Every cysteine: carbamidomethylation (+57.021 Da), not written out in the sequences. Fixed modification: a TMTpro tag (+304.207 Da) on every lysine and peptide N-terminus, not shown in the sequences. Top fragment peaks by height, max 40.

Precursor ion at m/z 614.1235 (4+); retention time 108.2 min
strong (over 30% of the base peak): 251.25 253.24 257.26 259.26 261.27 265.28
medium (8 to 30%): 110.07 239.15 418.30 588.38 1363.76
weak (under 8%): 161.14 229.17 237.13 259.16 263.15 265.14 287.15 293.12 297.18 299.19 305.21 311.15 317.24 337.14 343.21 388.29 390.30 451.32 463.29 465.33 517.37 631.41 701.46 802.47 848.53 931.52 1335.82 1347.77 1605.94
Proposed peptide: LVNNGEKLEFLHK
ID confidence: 90%
Lower-ranked matches: -
PTMs: only the fixed ones
Chemical formula: C94[13C]21H188N22[15N]6O29
Calculated monoisotopic mass: 2452.4624 Da
Precursor error: +1.0 ppm
Explained intensity: 13%
Bond coverage: 9 of 12
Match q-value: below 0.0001
Identified fragments: y(1) +K 451.32 | y(2) +H 588.38 | y(3) +L 701.46 | y(4) +F 848.53 | b(1) +L 418.30 | b(2) +V 517.37 | b(3) +N 631.41 | b(5) +NG 802.47 | b(6) +E 931.52 | b(9) +KLE 1605.94 | a(1) 390.30 | immonium H 110.07 | cleaved tag 305.21

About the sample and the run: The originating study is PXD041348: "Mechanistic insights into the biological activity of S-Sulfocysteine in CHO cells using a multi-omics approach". Organism(s): Cricetulus griseus. The study examines how S-sulfocysteine, a cysteine derivative used in feeds, is taken up and metabolized by antibody-producing CHO-K1 GS cells during a fed-batch process. Cells fed cysteine or S-sulfocysteine were sampled over culture days for metabolomics and TMT-based proteomics. These runs are high-pH fractions of one TMT-multiplexed day-10 proteome sample. Digested with trypsin. Measured on timsTOF Pro.